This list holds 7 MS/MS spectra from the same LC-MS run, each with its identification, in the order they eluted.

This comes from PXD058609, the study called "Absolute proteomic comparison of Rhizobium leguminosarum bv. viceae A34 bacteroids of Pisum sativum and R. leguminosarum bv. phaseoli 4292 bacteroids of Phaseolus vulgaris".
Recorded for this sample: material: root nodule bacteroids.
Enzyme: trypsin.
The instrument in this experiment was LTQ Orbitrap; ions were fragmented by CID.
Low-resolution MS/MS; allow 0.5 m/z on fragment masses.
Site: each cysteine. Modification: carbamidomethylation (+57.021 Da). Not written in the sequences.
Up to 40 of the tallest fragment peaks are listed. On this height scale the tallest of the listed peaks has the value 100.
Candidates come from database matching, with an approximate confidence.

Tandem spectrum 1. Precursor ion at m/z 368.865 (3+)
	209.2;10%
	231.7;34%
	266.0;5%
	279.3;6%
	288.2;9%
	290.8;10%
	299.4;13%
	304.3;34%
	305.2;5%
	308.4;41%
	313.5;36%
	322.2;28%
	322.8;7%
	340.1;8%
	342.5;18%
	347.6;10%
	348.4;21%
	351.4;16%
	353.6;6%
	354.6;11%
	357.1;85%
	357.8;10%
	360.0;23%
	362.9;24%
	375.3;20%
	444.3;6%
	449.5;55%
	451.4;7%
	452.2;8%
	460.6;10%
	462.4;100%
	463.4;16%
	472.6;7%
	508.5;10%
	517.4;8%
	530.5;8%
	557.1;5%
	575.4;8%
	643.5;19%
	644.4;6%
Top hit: ANRTSLSAER (99%)
Modifications: none
Calculated monoisotopic mass: 1103.5683 Da
Bond coverage: 6 of 9
Protein: 2-dehydro-3-deoxyphosphooctonate aldolase (kdsA, A0A7G6RJF0)
Taxon: Rhizobium leguminosarum
Measured neutral mass: 1103.573 Da
Residues whose order the peaks leave open: R3-S5, E9-R10
Fragment assignments:
- 462.4: y4
- 313.5: b6-H2O++
- 304.3: y2
- 231.7: y4++
- 322.2: b6++
- 362.9: p-H2O+++
- 375.3: y3
- 643.5: b6
- 463.4: y4 iso1
- 460.6: y8++
- 288.2: y5++
- 517.4: y9++
- 530.5: b5
- 575.4: y5
- 451.4: y8-H2O++
- 279.3: y5-H2O++
- 444.3: y4-H2O
- 266.0: b5++

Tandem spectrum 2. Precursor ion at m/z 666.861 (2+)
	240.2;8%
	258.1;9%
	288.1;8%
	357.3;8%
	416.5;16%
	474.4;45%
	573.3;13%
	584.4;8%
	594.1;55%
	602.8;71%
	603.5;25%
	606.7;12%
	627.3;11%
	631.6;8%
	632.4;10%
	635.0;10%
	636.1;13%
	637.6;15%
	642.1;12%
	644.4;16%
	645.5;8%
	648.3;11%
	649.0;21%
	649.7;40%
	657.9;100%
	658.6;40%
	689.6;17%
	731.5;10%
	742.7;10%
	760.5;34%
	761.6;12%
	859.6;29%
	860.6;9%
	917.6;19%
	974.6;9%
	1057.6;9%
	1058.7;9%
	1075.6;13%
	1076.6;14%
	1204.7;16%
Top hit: KETDVASADRLK (99%)
Modifications: none
Calculated monoisotopic mass: 1331.7045 Da
Bond coverage: 8 of 11
Protein: Chaperone protein ClpB (clpB, A0A8G2MPI4)
Taxon: Rhizobium leguminosarum
Measured neutral mass: 1331.707 Da
Residues whose order the peaks leave open: A8-D9, R10-K12
Fragment assignments:
- 657.9: p-H2O++
- 602.8: y11++
- 594.1: b11++ or y11-H2O++
- 474.4: b4
- 760.5: y7
- 859.6: y8
- 917.6: b9
- 1204.7: y11
- 416.5: y3
- 644.4: b6
- 573.3: b5
- 1075.6: y10
- 761.6: y7 iso1
- 627.3: b6-NH3
- 731.5: b7
- 1058.7: y10-NH3
- 974.6: y9
- 860.6: y8 iso1
- 1057.6: y10-H2O
- 258.1: b2
- 645.5: b6 iso1
- 240.2: b2-H2O
- 584.4: y5-H2O

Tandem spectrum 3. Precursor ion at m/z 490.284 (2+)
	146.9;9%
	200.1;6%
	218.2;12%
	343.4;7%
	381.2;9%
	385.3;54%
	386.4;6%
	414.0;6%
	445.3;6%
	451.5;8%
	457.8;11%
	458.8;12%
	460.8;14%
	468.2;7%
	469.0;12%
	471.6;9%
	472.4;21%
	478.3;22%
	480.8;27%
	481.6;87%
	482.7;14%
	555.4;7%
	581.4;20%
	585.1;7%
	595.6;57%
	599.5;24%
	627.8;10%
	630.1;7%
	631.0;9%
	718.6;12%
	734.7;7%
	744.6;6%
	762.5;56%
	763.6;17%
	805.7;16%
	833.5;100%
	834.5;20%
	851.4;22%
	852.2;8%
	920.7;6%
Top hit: RIDLTYAK (99%)
Modifications: none
Calculated monoisotopic mass: 978.5498 Da
Bond coverage: 4 of 7
Protein: Phytanoyl-CoA dioxygenase (PhyH) family protein (DLJ82_3791, A0A2Z4YIZ1)
Taxon: Rhizobium leguminosarum
Measured neutral mass: 978.553 Da
Residues whose order the peaks leave open: R1-D3, L4-T5
Fragment assignments:
- 833.5: b7
- 481.6: p-H2O++
- 595.6: y5
- 762.5: b6
- 385.3: b3
- 599.5: b5
- 834.5: b7 iso1
- 581.4: b5-H2O
- 763.6: b6 iso1
- 218.2: y2
- 381.2: y3
- 734.7: a6
- 386.4: b3 iso1
- 744.6: b6-H2O
- 200.1: y2-H2O

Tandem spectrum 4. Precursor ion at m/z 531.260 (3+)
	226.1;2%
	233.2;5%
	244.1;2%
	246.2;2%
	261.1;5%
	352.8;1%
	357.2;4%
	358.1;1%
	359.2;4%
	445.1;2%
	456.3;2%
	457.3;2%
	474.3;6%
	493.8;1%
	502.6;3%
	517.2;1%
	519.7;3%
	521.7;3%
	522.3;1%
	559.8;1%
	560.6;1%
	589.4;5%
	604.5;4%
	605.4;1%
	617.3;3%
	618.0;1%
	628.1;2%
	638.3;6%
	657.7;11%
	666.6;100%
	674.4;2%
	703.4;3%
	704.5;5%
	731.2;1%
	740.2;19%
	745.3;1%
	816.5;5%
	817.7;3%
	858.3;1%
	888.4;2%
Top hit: IFGPKETDDDDIAR (99%)
Modifications: none
Calculated monoisotopic mass: 1590.7526 Da
Bond coverage: 7 of 13
Protein: BON domain-containing protein (E0H31_09495, A0A8G2J230)
Taxon: Rhizobium leguminosarum
Measured neutral mass: 1590.758 Da
Residues whose order the peaks leave open: G3-D8, A13-R14
Fragment assignments:
- 666.6: y12++
- 740.2: y13++
- 657.7: y12-H2O++ or y12-NH3++
- 474.3: y4
- 233.2: a2
- 261.1: b2
- 704.5: y6
- 359.2: y3
- 617.3: b11++
- 502.6: b9++
- 246.2: y2
- 457.3: y4-NH3

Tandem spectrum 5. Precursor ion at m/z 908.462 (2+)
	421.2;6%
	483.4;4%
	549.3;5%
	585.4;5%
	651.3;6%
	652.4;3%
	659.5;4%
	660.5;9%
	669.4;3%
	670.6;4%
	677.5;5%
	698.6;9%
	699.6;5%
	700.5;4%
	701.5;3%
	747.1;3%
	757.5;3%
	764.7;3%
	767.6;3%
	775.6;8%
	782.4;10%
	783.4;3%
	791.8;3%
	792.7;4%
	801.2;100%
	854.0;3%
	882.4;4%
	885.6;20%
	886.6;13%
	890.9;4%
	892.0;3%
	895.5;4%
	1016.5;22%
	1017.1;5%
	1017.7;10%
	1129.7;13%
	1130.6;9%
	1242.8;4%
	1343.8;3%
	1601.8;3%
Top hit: SQPCTLLLPEQKGCGK (99%)
Modifications: only the fixed ones
Calculated monoisotopic mass: 1814.9019 Da
Bond coverage: 8 of 15
Measured neutral mass: 1814.909 Da
Residues whose order the peaks leave open: S1-Q2, P3-C4, L8-E10, G13-K16
Fragment assignments:
- 801.2: y14++
- 1016.5: y9
- 885.6: a8 or y8-H2O
- 1129.7: y10
- 782.4: b7-H2O
- 660.5: y6-NH3
- 1130.6: y10 iso1
- 698.6: b12++
- 421.2: y4
- 677.5: y6
- 549.3: y5
- 895.5: b8-H2O
- 1242.8: y11
- 1343.8: y12
- 669.4: b6-H2O

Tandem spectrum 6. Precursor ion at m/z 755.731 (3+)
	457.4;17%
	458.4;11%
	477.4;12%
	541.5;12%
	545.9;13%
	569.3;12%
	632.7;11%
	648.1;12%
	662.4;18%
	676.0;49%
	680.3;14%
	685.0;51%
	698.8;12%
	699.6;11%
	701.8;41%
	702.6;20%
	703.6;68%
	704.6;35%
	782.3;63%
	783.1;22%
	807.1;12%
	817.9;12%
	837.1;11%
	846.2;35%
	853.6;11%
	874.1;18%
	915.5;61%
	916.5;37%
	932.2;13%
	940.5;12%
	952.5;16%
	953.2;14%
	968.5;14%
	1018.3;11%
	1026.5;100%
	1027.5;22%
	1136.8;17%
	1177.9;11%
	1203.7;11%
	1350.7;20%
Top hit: TIGDVLKHPELFPDPEDSKK (99%)
Modifications: none
Calculated monoisotopic mass: 2264.1689 Da
Bond coverage: 9 of 19
Protein: ABC transporter substrate-binding protein (E0H31_28315, A0A8G2ITC0)
Taxon: Rhizobium leguminosarum
Measured neutral mass: 2264.171 Da
Residues whose order the peaks leave open: T1-I2, G3-D4, V5-H8, P9-E10, P13-D14, P15-E16, S18-K20
Fragment assignments:
- 1026.5: y18++
- 703.6: y6
- 782.3: b14++
- 915.5: y8
- 676.0: b12++
- 701.8: y12++
- 916.5: y8 iso1
- 704.6: y6 iso1
- 1350.7: b12
- 952.5: b17++
- 545.9: b10++
- 940.5: y16++
- 477.4: y4
- 1203.7: b11

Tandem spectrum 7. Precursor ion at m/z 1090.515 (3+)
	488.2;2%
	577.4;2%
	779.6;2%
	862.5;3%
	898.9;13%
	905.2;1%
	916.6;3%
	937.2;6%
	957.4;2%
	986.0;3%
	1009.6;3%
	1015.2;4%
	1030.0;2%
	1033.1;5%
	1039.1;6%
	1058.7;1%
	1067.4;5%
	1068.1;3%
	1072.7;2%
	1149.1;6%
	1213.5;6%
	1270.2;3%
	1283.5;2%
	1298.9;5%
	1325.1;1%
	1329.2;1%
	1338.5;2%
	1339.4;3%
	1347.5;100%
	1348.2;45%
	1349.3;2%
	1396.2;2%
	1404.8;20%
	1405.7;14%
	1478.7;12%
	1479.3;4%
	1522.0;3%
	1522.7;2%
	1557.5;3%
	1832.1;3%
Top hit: GVASFDPGNEYSVDYMWGTTGIGYNVDKVK (90%)
Modifications: none
Calculated monoisotopic mass: 3268.5023 Da
Bond coverage: 11 of 29
Measured neutral mass: 3268.523 Da
Residues whose order the peaks leave open: G1-V2, E10-Y11, S12-D14, Y15-T19, T20-K30
Fragment assignments:
- 1347.5: y24++
- 1404.8: y25++
- 898.9: y24+++
- 937.2: y25+++
- 1213.5: y21++
- 1039.1: b19++
- 1298.9: y23++
- 1067.4: y19++
- 1522.0: y27++
- 1557.5: y28++
- 1270.2: y22++
- 986.0: y26+++
- 916.6: y16++
- 1832.1: y16
- 957.4: b10-NH3
- 577.4: b6